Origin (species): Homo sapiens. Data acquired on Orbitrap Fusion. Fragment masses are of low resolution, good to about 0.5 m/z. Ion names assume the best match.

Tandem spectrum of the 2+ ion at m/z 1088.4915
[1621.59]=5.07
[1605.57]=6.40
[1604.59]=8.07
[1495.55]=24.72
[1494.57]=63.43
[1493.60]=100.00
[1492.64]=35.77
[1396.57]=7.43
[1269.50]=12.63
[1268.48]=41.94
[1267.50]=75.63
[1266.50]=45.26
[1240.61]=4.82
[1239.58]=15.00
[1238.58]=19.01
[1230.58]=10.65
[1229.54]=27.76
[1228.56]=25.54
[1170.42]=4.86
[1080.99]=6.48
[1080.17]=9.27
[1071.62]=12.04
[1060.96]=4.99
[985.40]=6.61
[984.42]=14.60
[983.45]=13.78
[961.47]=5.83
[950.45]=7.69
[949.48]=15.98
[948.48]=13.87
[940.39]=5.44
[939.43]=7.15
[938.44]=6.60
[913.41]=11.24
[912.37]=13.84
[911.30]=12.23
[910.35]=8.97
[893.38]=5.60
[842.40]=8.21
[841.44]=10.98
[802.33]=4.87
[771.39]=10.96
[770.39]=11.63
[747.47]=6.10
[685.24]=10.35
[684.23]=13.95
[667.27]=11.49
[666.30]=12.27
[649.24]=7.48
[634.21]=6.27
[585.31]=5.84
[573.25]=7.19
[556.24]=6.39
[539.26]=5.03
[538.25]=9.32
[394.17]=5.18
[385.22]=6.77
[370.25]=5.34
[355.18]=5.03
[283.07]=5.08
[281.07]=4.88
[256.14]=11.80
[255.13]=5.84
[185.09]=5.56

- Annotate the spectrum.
  185.09 is y1 +R(+10.01), 256.14 is y2 +A, 385.22 is y3 +E, 770.39 is y8, 841.44 is y9 +A, 912.37 is y10 +A, 983.45 is y11 +A, 1266.50 is y14 +PGE, 634.21 is y14++, 1492.64 is y16 +PE, 283.07 is b4, 370.25 is b5 +S, 556.24 is b7 +GE, 684.23 is b8 +Q, 910.35 is b10 +PE, 938.44 is y20-H2O++, 538.25 is b7-H2O, 666.30 is b8-H2O, 893.38 is b10-NH3, 255.13 is a4

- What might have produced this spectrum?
    GPGASGEQPEPGEAAAGGAAEEAR(+10.01): secure, 99%

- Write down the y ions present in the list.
  y1, y2, y3, y8, y9, y10, y11, y14 and y16.

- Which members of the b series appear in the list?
  b4, b5, b7, b8 and b10.

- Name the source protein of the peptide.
  Golgi resident protein GCP60 (ACBD3, Q9H3P7), residues 50 to 73.

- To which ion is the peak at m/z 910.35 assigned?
  m/z 910.35 is due to b10, that is, the first 10 residues (GPGASGEQPE), charge 1+.